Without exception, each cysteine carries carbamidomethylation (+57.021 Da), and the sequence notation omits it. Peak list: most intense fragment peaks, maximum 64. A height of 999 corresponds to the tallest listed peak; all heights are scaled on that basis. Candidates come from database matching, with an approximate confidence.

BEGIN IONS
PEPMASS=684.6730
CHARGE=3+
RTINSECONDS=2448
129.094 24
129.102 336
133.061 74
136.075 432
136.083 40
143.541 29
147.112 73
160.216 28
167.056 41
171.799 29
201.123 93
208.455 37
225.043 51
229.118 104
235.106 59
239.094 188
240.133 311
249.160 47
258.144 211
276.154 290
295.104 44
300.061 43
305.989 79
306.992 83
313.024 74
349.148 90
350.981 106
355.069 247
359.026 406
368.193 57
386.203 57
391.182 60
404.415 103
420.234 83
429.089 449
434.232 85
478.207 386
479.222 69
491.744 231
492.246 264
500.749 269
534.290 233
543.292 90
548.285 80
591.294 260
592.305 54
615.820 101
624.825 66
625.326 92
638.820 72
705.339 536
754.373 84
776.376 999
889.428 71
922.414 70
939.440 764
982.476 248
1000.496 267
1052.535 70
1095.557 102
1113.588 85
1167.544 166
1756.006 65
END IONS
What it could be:
1) EKQEKEIDIYANLSDEK (99%)
PTMs: none; Formula: C88H142N22O34; Monoisotopic mass: 2051.0059 Da; Mass error: -4.2 ppm; Taxon: Homo sapiens; Measured neutral mass: 2050.997 Da; Order not fixed by the main ion series: E1-K2, E4-I7
Fragment annotation: {"y1-H2O": 129.102, "imm. Y": 136.075, "y1": 147.112, "int. LS": 201.123, "int. ID": 229.118, "int. YA": 235.106, "b2-H2O": 240.133, "b2": 258.144, "y2": 276.154, "int. YAN": 349.148, "b3-H2O": 368.193, "b3": 386.203, "y3": 391.182, "b7-H2O++": 434.232, "y4": 478.207, "b8-H2O++": 491.744, "b8-H2O++ 13C": 492.246, "b8++": 500.749, "b9-H2O++": 548.285, "y5": 591.294, "b5-H2O": 625.326, "b10++": 638.820, "y6": 705.339, "b6-H2O": 754.373, "y7": 776.376, "y15-NH3++": 889.428, "y8-NH3": 922.414, "y8": 939.440, "b8-H2O": 982.476, "b8": 1000.496, "y9": 1052.535, "b9-H2O": 1095.557, "b9": 1113.588, "y10": 1167.544}

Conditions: The sample under study is from Homo sapiens. Protein cleavage by trypsin. Fragmentation mode: HCD.